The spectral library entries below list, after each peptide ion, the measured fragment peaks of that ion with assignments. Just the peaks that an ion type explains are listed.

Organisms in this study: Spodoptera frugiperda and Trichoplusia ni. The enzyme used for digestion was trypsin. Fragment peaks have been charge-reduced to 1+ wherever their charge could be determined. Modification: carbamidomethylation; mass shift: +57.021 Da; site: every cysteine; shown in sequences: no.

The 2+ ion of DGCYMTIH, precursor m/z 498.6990
110.071  833 [H immonium]
133.043  439 [C(cam) immonium]
136.076  513 [Y immonium]
145.061  117 [a2]
156.077  999 [y1]
173.056  118 [b2]
267.114  91 [internal YM-CO]
269.161  189 [y2]
295.111  79 [internal YM]
333.085  135 [b3]
370.208  106 [y3]
378.147  104 [internal YMT-H2O]
396.158  99 [internal YMT]
664.308  92 [y5]
Match probability: 99%